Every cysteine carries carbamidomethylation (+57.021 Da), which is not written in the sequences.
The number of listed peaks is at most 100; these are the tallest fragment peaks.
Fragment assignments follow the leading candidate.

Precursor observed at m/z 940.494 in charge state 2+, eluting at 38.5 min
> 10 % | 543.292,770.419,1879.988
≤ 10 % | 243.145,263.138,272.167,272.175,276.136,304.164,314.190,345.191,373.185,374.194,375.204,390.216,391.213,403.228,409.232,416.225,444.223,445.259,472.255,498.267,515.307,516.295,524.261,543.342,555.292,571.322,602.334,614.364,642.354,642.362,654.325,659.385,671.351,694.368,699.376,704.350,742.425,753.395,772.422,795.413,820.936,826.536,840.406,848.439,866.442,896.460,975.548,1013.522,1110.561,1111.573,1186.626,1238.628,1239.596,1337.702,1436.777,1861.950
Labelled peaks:
y2: 272.175
internal-AGF: 276.136
internal-GFV: 304.164
internal-QPF: 373.185
internal-AGFV: 375.204
y3: 409.232
b5: 444.223
internal-VQPF: 472.255
y4: 524.261
b6: 543.292
internal-PAGFVV: 571.322
a7: 614.364
b7: 642.362
y6: 694.368
a8: 742.425
b8-NH3: 753.395
b8: 770.419
y7: 795.413
y15(2+): 820.936
y8-H2O: 848.439
y8: 866.442
y17-NH3(2+): 896.460
y9: 1013.522
y10: 1110.561
y10+i: 1111.573
b12: 1186.626
y11: 1238.628
y12: 1337.702
y13: 1436.777
prec: 1879.988
Candidate: APAGFVVQPFATGLDHPR
Match confidence: secure
Runners-up: nothing close
Formula: C87H130N24O23
Calculated mass: 1878.9741 Da
Intensity explained: 77%
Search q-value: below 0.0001
Source protein: L-sorbosone dehydrogenase (CCNA_00817, A0A0H3C4N5)
Protein positions: 67-84
Organism: Caulobacter vibrioides
Precursor neutral mass: 1878.973 Da
Residues whose order the peaks leave open: A1-A3, G4-F5, G13-L14, P17-R18

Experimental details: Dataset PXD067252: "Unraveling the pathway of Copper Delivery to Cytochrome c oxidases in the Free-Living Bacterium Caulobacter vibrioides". Species sampled: Caulobacter vibrioides NA1000. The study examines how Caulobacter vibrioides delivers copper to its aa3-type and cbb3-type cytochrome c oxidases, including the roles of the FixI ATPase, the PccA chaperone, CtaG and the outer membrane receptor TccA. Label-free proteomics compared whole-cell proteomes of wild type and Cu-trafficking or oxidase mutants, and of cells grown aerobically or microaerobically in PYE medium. Sample conditions: strain: NA1000; material: whole cells. Cleaved with trypsin. Instrument of acquisition: timsTOF Pro.